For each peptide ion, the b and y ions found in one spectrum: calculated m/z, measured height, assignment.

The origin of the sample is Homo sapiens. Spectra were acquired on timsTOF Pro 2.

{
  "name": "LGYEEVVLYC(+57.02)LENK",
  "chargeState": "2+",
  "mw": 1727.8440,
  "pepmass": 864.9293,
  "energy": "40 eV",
  "peaks": [[503.282, 100, "y4"], [903.482, 84, "b8"], [1137.597, 81, "y9"], [691.330, 71, "b6"], [1266.640, 56, "y10"], [826.376, 56, "y6"], [390.198, 55, "y3"], [592.261, 50, "b5"], [939.460, 49, "y7"], [790.398, 47, "b7"], [463.219, 46, "b4"], [1038.529, 38, "y8"], [663.313, 28, "y5"]]
}

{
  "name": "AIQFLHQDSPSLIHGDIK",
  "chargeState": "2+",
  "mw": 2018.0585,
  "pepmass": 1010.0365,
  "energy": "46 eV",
  "peaks": [[313.187, 100, "b3"], [260.197, 93, "y2"], [573.340, 75, "b5"], [838.457, 56, "b7"], [710.398, 43, "b6"]]
}

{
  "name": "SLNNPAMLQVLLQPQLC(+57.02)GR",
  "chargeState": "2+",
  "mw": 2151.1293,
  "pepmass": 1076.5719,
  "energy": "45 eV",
  "peaks": [[505.255, 100, "y4"], [841.424, 67, "b8"], [1294.719, 47, "b12"], [1555.845, 39, "y13"], [730.366, 31, "y6"]]
}

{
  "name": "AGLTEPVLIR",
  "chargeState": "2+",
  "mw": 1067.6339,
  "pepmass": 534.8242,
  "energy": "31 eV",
  "peaks": [[597.408, 100, "y5"], [827.499, 36, "y7"], [726.451, 24, "y6"], [401.287, 14, "y3"], [343.198, 14, "b4"], [500.355, 12, "y4"], [997.604, 10, "y9"], [472.240, 9, "b5"], [940.583, 8, "y8"]]
}

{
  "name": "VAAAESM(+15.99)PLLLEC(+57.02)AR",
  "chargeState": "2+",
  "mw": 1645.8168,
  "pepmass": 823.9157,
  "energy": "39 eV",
  "peaks": [[313.187, 100, "b4"], [535.229, 97, "y4"], [676.297, 72, "b7"], [246.156, 55, "y2"], [442.230, 54, "b5"], [648.313, 50, "y5"], [761.397, 49, "y6"], [242.150, 43, "b3"], [971.534, 40, "y8"], [1118.570, 34, "y9"], [406.187, 32, "y3"], [529.262, 31, "b6"], [1112.602, 22, "b11"], [886.434, 16, "b9"], [1205.602, 10, "y10"], [874.482, 7, "y7"]]
}

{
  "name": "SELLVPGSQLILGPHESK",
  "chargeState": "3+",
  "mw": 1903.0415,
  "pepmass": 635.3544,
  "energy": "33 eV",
  "peaks": [[681.872, 100, "y13²⁺"], [497.290, 48, "y9²⁺"], [443.250, 47, "b4"], [330.166, 44, "b3"], [500.246, 43, "y4"], [731.407, 41, "y14²⁺"], [844.491, 37, "y16²⁺"], [993.573, 37, "y9"], [654.321, 35, "y6"], [217.082, 35, "b2"], [542.318, 27, "b5"], [767.405, 27, "y7"], [1121.631, 14, "y10"], [880.489, 14, "y8"]]
}

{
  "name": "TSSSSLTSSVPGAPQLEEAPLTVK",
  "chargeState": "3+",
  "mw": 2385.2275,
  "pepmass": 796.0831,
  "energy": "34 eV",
  "peaks": [[612.845, 100, "y11²⁺"], [725.401, 62, "y14²⁺"], [648.364, 44, "y12²⁺"], [664.315, 42, "b7"], [969.033, 37, "y19²⁺"], [886.488, 29, "y8"], [912.491, 26, "y18²⁺"], [1162.559, 25, "b13"], [563.267, 24, "b6"], [628.403, 24, "y6"], [757.445, 23, "y7"], [500.290, 20, "y9²⁺"], [751.347, 18, "b8"], [937.447, 16, "b10"], [999.572, 16, "y9"], [1224.683, 15, "y11"], [1127.631, 15, "y10"], [838.379, 12, "b9"], [1387.670, 9, "b15"], [557.366, 8, "y5"]]
}

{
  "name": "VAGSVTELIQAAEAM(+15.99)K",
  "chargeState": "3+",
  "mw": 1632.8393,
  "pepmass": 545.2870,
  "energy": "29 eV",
  "peaks": [[560.289, 100, "y10²⁺"], [764.361, 48, "y7"], [644.325, 46, "b7"], [565.265, 43, "y5"], [636.302, 43, "y6"], [757.409, 42, "b8"], [990.529, 39, "y9"]]
}

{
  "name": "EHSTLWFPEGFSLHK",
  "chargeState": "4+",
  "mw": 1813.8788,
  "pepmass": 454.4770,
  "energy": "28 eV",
  "peaks": [[457.740, 100, "y8²⁺"], [914.473, 69, "y8"], [377.680, 57, "b6²⁺"], [688.378, 47, "y6"], [568.273, 46, "b5"], [754.352, 45, "b6"], [267.109, 44, "b2"], [531.274, 42, "y9²⁺"], [484.288, 36, "y4"], [455.188, 32, "b4"], [354.141, 27, "b3"], [817.420, 27, "y7"], [397.256, 23, "y3"], [901.420, 20, "b7"], [284.172, 17, "y2"]]
}